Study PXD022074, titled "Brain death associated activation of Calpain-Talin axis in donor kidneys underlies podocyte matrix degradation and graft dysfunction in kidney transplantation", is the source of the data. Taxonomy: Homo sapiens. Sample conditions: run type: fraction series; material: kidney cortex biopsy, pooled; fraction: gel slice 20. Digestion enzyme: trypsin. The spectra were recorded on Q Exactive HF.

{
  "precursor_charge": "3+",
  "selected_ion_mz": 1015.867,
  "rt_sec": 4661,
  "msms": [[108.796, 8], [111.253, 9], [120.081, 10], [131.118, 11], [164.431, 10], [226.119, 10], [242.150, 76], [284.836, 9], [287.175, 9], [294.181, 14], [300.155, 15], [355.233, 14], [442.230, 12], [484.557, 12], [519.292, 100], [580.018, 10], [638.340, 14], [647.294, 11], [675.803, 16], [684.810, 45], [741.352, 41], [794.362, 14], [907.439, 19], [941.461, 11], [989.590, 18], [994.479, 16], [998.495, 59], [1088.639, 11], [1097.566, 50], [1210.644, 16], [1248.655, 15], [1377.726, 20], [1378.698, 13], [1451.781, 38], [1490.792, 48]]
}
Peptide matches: {"M[Oxidation]RQSGAFLSTSEGLILQLVGDAVHPQFK": 0.90}
Calculated mass: 3044.5753 Da; Matched intensity: 71%; Backbone bonds with an ion: 13 of 27; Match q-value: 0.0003; Protein: Isochorismatase domain-containing protein 2 (ISOC2, Q96AB3)
Fragment ions:
y2: 294.181
y4: 519.292
y8: 941.461
y9: 998.495
y10: 1097.566
y11: 1210.644
y13: 1451.781
b6: 647.294
b7: 794.362
b8: 907.439
b9: 994.479
b13++: 684.810
b14++: 741.352
b13-H2O++: 675.803
int. PQ: 226.119
int. LQ: 242.150
int. EGL: 300.155
int. ILQ: 355.233
imm F: 120.081